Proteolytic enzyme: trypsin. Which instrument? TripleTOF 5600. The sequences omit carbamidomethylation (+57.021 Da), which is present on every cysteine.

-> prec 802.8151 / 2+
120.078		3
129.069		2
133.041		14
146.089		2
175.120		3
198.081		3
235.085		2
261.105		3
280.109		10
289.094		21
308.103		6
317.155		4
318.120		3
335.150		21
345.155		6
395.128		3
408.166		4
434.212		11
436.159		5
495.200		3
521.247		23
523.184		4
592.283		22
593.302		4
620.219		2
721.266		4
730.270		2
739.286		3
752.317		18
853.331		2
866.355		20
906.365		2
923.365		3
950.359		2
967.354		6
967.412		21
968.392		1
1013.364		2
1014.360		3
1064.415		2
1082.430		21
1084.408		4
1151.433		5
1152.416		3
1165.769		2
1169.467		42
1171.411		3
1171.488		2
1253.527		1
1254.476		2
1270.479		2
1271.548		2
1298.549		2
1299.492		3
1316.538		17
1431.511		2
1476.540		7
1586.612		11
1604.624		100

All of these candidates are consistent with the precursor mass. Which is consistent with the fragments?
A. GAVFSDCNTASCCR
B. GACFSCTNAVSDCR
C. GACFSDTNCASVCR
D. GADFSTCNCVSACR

Option C. How many b and y ions match? 4 for A, 9 for B, 19 for C and 10 for D.

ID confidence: confident
Peak annotations:
120.078,imm F
133.041,imm C(cam)
175.120,y1
261.105,a3
280.109,internal CF-CO
289.094,b3
308.103,internal CF
318.120,y2-NH3
335.150,y2
408.166,a4
434.212,y3
436.159,b4
521.247,y4
592.283,y5
620.219,b6-H2O
721.266,b7-H2O
730.270,y12-NH3^2+
739.286,b7
752.317,y6
853.331,b8
866.355,y7
967.412,y8
1013.364,b9
1064.415,y9-H2O
1082.430,y9
1169.467,y10
1171.411,b11
1270.479,b12
1298.549,y11-H2O
1299.492,y11-NH3
1316.538,y11
1476.540,y12
1604.624,precursor